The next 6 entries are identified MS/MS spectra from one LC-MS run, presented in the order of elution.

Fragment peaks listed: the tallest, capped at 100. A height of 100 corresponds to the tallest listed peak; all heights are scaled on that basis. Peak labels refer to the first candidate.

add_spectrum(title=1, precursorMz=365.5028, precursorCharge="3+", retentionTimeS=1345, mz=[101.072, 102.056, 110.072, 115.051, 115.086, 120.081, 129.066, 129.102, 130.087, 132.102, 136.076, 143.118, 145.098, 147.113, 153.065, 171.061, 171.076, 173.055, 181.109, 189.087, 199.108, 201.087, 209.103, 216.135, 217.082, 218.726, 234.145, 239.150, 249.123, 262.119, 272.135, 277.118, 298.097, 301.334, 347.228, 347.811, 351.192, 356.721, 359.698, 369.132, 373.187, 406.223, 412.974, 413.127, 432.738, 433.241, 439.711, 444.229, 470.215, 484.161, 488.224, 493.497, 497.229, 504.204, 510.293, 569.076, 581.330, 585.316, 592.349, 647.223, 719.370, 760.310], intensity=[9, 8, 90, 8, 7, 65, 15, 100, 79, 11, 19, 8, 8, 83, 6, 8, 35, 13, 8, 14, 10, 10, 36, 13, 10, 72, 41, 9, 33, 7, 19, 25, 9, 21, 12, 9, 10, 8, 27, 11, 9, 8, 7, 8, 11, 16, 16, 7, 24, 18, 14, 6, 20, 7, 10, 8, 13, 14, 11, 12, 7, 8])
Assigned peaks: 110.07 = imm(H), 129.10 = y1-18, 130.09 = y1-17, 136.08 = imm(Y), 147.11 = y1, 189.09 = a2, 216.14 = y2-18, 217.08 = b2, 234.15 = y2, 298.10 = internal-GCH, 347.23 = y3, 359.70 = y6(2+), 369.13 = internal-GCHA, 413.13 = internal-DGCH, 439.71 = y8(2+), 488.22 = y9-18(2+), 497.23 = y9(2+), 510.29 = y4, 581.33 = y5
Top candidate: TDGCHAYLSK
Estimated confidence: 99%
Formula: C46H71N13O16S | Calculated monoisotopic mass: 1093.4862 Da | Matched intensity: 48% | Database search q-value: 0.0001 | Protein match: Adenylyl cyclase-associated protein 1 (Cap1, P40124)

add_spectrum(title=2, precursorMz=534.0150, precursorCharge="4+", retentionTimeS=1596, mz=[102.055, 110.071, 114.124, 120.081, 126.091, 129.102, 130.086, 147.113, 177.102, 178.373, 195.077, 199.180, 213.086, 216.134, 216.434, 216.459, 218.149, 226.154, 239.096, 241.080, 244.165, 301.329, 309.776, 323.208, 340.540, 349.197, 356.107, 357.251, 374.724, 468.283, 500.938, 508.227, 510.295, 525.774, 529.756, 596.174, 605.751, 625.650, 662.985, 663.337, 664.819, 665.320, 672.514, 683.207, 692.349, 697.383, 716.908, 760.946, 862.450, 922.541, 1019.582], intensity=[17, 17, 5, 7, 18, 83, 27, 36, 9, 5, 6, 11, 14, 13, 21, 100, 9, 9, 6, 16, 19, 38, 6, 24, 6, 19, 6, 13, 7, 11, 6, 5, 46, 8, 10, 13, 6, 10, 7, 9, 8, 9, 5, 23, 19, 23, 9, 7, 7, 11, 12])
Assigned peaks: 102.06 = a1, 110.07 = imm(H), 129.10 = y1-18, 130.09 = y1-17, 147.11 = y1, 241.08 = b2-18, 323.21 = internal-KPP, 340.54 = y9(3+), 349.20 = y6(2+), 356.11 = b3-18, 357.25 = y3, 468.28 = y4-17, 510.30 = y9(2+), 529.76 = precursor-17(4+), 596.17 = b5-18, 625.65 = y17(3+), 662.99 = b18(3+), 683.21 = b6-18, 697.38 = y6, 716.91 = y13(2+), 922.54 = y8, 1019.58 = y9
Top candidate: EEDCHSPTSKPPKPDQPLK
Estimated confidence: 90%
Formula: C91H145N25O32S | Calculated monoisotopic mass: 2132.0208 Da | Matched intensity: 53% | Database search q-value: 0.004 | Protein match: Eukaryotic translation initiation factor 4B (Eif4b, Q8BGD9)

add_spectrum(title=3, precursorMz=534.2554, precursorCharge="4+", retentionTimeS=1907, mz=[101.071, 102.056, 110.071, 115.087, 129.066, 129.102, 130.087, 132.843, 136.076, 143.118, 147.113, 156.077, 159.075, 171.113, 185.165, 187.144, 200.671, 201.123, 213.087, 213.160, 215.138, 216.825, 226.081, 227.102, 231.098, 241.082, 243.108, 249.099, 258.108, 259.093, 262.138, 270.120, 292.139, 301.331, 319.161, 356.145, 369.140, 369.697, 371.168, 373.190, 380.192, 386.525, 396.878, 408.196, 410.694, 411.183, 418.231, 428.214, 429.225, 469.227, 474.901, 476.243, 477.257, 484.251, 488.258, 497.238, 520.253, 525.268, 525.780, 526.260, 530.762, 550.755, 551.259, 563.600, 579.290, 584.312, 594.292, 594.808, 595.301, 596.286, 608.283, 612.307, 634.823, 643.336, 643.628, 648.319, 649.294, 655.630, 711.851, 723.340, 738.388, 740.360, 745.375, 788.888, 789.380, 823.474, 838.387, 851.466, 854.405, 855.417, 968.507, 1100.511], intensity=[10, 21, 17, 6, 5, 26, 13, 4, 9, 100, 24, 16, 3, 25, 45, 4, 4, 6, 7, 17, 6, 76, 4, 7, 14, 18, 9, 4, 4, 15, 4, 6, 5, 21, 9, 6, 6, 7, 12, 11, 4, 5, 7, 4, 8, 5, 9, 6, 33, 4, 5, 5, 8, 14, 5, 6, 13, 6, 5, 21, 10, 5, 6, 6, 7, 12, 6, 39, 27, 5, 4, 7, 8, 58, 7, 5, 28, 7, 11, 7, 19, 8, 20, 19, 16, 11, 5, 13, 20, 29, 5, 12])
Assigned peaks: 102.06 = imm(E), 110.07 = imm(H), 129.10 = y1-18, 130.09 = y1-17, 143.12 = a2, 147.11 = y1, 171.11 = b2, 262.14 = y2, 292.14 = internal-PGH, 319.16 = y3, 356.15 = internal-EEP, 373.19 = y7(2+), 411.18 = b4-18, 418.23 = y4, 474.90 = y13(3+), 477.26 = internal-PGHGK, 526.26 = y15(3+), 550.76 = y10(2+), 551.26 = y10(2+) isotope, 648.32 = y6, 711.85 = y13(2+), 740.36 = y14(2+), 745.38 = y7, 788.89 = y15(2+), 1100.51 = y10
Top candidate: GLEEEPGHGKPEEPTEVGDK
Estimated confidence: 99%
Formula: C90H140N24O36 | Calculated monoisotopic mass: 2132.9862 Da | Matched intensity: 32% | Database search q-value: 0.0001 | Protein match: Bromodomain PHD finger transcription factor (Bptf, A2A654)

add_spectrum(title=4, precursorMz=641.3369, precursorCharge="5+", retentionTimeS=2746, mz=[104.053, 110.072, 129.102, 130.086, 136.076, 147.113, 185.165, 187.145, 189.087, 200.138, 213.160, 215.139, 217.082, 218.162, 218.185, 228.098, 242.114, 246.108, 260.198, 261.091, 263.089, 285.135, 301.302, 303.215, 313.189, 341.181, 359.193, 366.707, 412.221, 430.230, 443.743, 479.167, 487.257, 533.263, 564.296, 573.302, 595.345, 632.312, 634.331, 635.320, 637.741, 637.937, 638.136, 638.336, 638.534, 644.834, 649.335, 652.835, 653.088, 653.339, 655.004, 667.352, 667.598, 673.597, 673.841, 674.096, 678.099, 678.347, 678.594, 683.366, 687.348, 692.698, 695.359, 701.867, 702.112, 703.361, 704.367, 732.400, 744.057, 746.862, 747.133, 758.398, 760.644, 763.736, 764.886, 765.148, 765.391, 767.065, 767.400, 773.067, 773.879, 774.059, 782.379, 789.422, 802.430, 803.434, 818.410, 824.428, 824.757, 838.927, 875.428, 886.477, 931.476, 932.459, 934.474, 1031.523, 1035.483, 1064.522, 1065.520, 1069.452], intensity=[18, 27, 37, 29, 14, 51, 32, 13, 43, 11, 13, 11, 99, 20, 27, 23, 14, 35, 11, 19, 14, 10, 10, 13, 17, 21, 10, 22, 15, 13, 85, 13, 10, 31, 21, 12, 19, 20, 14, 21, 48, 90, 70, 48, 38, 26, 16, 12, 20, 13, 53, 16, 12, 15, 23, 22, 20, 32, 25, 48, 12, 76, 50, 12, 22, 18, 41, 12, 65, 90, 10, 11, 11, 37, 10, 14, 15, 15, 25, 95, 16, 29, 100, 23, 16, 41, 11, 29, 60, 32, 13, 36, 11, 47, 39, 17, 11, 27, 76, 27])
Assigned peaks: 110.07 = imm(H), 129.10 = y1-18, 130.09 = y1-17, 136.08 = imm(Y), 147.11 = y1, 200.14 = y2-18, 242.11 = internal-PGS, 366.71 = y6(2+), 443.74 = y8(2+), 487.26 = y9(2+), 564.30 = y11(2+), 595.35 = y5, 637.74 = precursor-18(5+), 637.94 = precursor-17(5+), 638.14 = precursor-17(5+) isotope, 638.34 = precursor-17(5+) 2nd isotope, 638.53 = precursor-17(5+) 3rd isotope, 655.00 = b18(3+), 692.70 = b19(3+), 732.40 = y6, 744.06 = b21(3+), 773.07 = b22(3+), 789.42 = y7, 824.43 = b24(3+), 824.76 = b24(3+) isotope, 886.48 = y8
Top candidate: LRPTRTSSESIYSRPGSSIPGSPGHTIYAK
Estimated confidence: 90%
Formula: C139H224N42O45 | Calculated monoisotopic mass: 3201.6531 Da | Matched intensity: 38% | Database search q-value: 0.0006

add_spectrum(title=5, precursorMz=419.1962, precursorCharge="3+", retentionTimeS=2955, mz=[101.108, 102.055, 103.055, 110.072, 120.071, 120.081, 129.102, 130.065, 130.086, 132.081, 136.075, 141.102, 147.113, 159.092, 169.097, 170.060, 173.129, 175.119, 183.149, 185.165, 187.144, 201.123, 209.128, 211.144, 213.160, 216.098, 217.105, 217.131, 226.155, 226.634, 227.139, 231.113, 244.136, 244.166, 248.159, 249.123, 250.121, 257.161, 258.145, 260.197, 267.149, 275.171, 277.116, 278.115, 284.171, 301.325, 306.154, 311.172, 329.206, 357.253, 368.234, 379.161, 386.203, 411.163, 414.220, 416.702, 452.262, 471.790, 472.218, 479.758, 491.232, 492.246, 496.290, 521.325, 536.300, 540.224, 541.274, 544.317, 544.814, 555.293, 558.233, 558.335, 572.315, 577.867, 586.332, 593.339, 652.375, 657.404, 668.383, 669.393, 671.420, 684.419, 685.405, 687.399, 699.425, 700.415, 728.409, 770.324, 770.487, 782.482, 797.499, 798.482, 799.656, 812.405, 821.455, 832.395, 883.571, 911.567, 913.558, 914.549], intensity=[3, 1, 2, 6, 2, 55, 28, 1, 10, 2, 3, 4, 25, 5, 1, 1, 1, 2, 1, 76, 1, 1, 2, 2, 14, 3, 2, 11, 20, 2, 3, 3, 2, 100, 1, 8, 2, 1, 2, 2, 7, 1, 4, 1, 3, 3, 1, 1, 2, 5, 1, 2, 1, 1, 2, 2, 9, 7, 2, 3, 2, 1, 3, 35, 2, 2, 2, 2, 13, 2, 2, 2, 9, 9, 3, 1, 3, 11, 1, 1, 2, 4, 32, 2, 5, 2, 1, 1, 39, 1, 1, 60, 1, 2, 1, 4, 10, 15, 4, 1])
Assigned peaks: 101.11 = imm(K), 102.06 = imm(E), 110.07 = imm(H), 120.08 = imm(F), 129.10 = y1-18, 130.09 = y1-17, 147.11 = y1, 257.16 = y2-18, 258.15 = y2-17, 267.15 = a2, 275.17 = y2, 386.20 = y3-18, 416.70 = y7(2+), 472.22 = y8-18(2+), 541.27 = y4, 832.40 = y7
Top candidate: FFEFGSHEQK
Estimated confidence: 90%
Formula: C59H78N14O17 | Calculated monoisotopic mass: 1254.5669 Da | Matched intensity: 20% | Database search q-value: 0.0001 | Protein match: Pumilio homolog 1 (Pum1, Q80U78)

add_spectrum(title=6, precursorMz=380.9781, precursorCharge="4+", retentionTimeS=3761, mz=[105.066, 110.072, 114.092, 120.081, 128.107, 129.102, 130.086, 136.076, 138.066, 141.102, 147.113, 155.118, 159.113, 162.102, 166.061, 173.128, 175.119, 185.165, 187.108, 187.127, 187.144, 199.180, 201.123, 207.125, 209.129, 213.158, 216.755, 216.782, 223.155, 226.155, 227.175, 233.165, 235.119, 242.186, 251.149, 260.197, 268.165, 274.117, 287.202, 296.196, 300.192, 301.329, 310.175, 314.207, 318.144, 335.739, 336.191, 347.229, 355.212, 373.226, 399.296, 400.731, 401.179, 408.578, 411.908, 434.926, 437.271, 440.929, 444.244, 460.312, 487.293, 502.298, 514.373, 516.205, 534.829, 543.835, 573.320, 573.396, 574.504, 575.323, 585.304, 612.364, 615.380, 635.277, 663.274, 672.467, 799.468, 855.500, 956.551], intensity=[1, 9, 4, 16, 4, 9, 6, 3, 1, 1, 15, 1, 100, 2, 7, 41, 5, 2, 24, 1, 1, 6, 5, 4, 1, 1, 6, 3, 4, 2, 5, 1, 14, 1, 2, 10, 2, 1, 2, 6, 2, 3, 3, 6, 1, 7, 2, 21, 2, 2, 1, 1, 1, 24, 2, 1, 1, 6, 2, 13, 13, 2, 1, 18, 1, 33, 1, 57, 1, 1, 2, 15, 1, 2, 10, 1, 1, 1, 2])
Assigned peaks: 110.07 = imm(H), 173.13 = a2, 175.12 = y1, 201.12 = b2, 335.74 = y5(2+), 408.58 = y10(3+), 440.93 = y11(3+), 487.29 = y8(2+), 514.37 = y4, 534.83 = y9-18(2+), 543.84 = y9(2+), 612.36 = y10(2+), 855.50 = y7-17, 956.55 = y8-17
Top candidate: SIPHITSDRLLIR
Estimated confidence: 99%
Formula: C67H117N21O19 | Calculated monoisotopic mass: 1519.8835 Da | Matched intensity: 27% | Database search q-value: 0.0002 | Protein match: Dihydropyrimidinase-related protein 1 (Crmp1, P97427)

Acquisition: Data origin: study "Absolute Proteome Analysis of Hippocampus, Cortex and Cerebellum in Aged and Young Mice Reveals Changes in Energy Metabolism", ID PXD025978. Sample: Mus musculus. Sample details: strain: C57BL/10J; extract: SDS lysate, MED FASP LysC and trypsin digest. Protease for the digest: trypsin. The fragmentation method was HCD, and the measurements were made on Q Exactive HF.